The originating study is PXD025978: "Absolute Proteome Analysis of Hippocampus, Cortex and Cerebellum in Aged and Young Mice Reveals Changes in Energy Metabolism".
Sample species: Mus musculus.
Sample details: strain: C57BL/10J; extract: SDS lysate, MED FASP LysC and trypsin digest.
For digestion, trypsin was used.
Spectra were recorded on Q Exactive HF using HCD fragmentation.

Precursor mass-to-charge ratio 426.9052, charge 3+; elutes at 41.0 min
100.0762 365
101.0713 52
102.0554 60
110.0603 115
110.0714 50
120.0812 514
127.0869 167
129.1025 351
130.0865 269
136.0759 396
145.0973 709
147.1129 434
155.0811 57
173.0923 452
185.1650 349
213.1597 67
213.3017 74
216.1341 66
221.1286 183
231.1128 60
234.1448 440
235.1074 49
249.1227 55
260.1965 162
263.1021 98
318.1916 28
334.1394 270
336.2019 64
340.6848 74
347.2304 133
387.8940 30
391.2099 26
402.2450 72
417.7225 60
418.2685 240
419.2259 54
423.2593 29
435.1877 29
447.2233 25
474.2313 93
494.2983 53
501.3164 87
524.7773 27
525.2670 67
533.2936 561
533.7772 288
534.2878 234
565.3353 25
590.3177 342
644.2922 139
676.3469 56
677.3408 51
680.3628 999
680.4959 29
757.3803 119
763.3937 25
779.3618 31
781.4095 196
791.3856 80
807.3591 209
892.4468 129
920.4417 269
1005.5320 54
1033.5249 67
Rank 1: VLQRNCAAYLK
Certainty: tentative, 50%
Also possible: VIQRNCAAYLK (tentative, 50%)
Neutral mass: 1277.694 Da
Fragment annotation (best match): 101.0713 immonium Q; 129.1025 y1-H2O; 130.0865 y1-NH3; 136.0759 immonium Y; 147.1129 y1; 185.1650 a2; 213.1597 b2; 260.1965 y2; 419.2259 AAYL internal; 423.2593 y3; 494.2983 y4; 525.2670 y9-NH3++; 533.7772 y9++; 565.3353 y5; 590.3177 y10++
Probable co-eluting peptide: ATFDAISK/2 at m/z 426.73, with 173.0923 b2; 234.1448 y2; 347.2304 y3; 418.2685 y4; 435.1877 b4; 533.2936 y5; 680.3628 y6; 781.4095 y7